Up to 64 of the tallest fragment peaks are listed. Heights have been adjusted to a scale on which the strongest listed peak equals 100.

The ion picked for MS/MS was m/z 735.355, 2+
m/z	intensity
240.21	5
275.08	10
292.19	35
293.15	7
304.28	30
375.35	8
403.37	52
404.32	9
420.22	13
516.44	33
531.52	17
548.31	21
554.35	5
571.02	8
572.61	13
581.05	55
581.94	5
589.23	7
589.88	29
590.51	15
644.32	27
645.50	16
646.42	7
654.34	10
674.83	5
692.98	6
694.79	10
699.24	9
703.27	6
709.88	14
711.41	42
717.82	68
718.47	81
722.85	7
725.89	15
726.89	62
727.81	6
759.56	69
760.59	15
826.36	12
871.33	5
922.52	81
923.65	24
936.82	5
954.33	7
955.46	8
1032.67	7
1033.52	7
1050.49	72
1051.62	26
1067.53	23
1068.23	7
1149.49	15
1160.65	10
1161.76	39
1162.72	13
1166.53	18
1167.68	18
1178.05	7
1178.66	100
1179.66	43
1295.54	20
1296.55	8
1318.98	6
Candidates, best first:
1. YQQQYDQIVER (0.99)
Elemental formula: C64H96N18O22
Theoretical neutral mass: 1468.6947 Da
Matched intensity: 59%
Bond coverage: 9 of 10
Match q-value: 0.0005
From protein: Valine--tRNA ligase (valS, A0A1M5ZU27)
Protein positions: 874-884
Species: Butyrivibrio fibrisolvens
Observed mass: 1468.695 Da
Order taken from the database: Y1-Q2
Explained peaks: b2-NH3+ 275.08; b2+ 292.19; y2+ 304.28; y3+ 403.37; y3+ M+1 404.32; b3+ 420.22; y4+ 516.44; b4+ 548.31; y9++ 589.88; y5+ 644.32; b5+ 711.41; y6+ 759.56; y6+ M+1 760.59; b6+ 826.36; y7+ 922.52; y7+ M+1 923.65; b7+ 954.33; y8-H2O+ 1032.67; y8+ 1050.49; y8+ M+1 1051.62; b8+ 1067.53; b9-NH3+ 1149.49; y9-H2O+ 1160.65; b9+ 1166.53; y9+ 1178.66; y9+ M+1 1179.66; b10+ 1295.54; b10+ M+1 1296.55

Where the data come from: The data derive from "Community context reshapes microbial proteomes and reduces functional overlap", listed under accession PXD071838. Protein cleavage by trypsin. The peptide ions were fragmented by CID. Fragment masses are of low resolution, good to about 0.5 m/z.